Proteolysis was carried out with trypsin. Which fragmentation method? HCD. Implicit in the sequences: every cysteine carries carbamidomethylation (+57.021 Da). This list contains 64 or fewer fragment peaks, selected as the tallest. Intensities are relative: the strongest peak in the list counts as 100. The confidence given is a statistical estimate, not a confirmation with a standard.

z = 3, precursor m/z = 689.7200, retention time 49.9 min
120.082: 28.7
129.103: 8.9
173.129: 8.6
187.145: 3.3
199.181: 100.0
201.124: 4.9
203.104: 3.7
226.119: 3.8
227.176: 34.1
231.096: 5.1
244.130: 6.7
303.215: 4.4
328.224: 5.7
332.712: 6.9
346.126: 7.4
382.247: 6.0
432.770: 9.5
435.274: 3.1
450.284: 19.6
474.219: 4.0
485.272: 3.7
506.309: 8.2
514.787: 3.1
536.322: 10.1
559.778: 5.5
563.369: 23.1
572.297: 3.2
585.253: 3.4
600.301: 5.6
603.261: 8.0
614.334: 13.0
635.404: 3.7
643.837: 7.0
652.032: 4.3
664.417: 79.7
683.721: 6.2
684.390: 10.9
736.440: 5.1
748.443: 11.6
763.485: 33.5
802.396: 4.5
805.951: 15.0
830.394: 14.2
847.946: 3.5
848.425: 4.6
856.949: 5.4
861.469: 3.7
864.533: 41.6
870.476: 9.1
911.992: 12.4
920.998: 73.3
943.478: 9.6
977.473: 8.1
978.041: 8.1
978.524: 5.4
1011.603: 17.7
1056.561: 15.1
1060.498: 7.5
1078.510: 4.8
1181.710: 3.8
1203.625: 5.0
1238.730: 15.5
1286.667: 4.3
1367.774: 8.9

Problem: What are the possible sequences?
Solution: LITEDKEGGLFTVTLFRK
Est. probability: 0.90
Other possibilities: nothing close

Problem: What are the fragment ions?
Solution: {"120.082": "imm. F", "129.103": "y1-H2O", "173.129": "TV-CO internal", "199.181": "a2", "201.124": "TV internal", "227.176": "b2", "244.130": "DK internal", "303.215": "y2", "328.224": "b3", "332.712": "y5^2", "346.126": "TED internal", "382.247": "y6^2", "432.770": "y7^2", "450.284": "y3", "474.219": "TEDK internal", "506.309": "y8^2", "563.369": "y4", "572.297": "b5", "614.334": "y16^3", "643.837": "b12-H2O^2", "652.032": "y17^3", "664.417": "y5", "683.721": "parent-H2O^3", "684.390": "y12^2", "748.443": "y13^2", "763.485": "y6", "805.951": "y14^2", "861.469": "y15-H2O^2", "864.533": "y7", "870.476": "y15^2", "911.992": "y16-H2O^2", "920.998": "y16^2", "943.478": "b9", "1011.603": "y8", "1056.561": "b10", "1181.710": "y10", "1203.625": "b11", "1238.730": "y11", "1286.667": "b12-H2O", "1367.774": "y12"}